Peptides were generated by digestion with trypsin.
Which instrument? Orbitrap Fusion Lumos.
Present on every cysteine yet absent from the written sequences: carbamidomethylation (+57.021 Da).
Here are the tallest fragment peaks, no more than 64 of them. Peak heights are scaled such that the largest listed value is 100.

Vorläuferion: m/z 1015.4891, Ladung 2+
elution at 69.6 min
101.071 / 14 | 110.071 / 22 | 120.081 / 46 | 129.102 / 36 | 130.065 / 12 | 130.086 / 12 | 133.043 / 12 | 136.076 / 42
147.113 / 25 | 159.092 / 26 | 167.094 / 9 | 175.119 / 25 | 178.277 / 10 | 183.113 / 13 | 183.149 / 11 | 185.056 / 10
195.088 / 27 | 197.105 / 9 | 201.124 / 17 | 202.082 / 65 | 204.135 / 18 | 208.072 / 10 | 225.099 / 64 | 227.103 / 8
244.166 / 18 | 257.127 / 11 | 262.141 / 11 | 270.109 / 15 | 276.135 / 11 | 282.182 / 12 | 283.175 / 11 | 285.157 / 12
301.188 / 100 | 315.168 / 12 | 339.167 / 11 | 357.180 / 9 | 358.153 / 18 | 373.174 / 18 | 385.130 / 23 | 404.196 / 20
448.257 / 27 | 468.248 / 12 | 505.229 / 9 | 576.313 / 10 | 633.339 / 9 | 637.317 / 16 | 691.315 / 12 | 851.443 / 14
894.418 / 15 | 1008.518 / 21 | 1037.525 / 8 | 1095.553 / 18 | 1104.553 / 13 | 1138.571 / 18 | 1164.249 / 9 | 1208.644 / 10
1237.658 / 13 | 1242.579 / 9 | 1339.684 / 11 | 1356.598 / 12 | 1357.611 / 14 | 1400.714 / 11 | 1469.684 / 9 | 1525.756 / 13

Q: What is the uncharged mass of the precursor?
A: First m/z − 1.00728, then × 2: 2028.964 Da.

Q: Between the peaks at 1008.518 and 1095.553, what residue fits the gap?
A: For a gap of 87.035, the match is serine (S), with residue mass 87.032.

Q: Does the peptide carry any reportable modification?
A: No modification to report.

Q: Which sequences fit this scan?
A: GHYFWMLSPFNPPSPPR
Certainty: confident, 99%

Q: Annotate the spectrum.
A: 110.071: immonium H, 120.081: immonium F, 136.076: immonium Y, 159.092: immonium W, 167.094: a2, 175.119: y1, 195.088: b2, 358.153: b3, 505.229: b4, 633.339: y6-17, 1008.518: y9, 1095.553: y10, 1208.644: y11, 1339.684: y12, 1525.756: y13

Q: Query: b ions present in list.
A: b2, b3 and b4.